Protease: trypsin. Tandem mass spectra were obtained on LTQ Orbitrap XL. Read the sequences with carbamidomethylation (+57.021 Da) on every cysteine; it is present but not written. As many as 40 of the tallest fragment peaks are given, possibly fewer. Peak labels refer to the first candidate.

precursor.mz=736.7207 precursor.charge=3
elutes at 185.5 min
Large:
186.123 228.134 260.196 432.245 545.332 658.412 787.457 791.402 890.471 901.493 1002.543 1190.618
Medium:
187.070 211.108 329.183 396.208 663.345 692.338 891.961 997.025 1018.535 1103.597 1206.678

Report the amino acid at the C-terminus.
Lysine [K].

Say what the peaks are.
| m/z | ion |
|---|---|
| 260.196 | y2+ +LK |
| 432.245 | y4+ +GD |
| 545.332 | y5+ +L |
| 658.412 | y6+ +L |
| 787.457 | y7+ +E |
| 901.493 | y8+ +N |
| 1002.543 | y9+ +T |
| 1103.597 | y10+ +T |
| 1190.618 | y11+ +S |
| 891.961 | y16++ |
| 228.134 | b2+ +VQ |
| 329.183 | b3+ +T |
| 692.338 | b6+ +PHE |
| 791.402 | b7+ +V |
| 396.208 | b7++ |
| 890.471 | b8+ +V |
| 1018.535 | b9+ +Q |
| 211.108 | b2-NH3+ |

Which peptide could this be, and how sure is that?
VQTPHEVVQSTTNELLGDLK
P(correct): 99%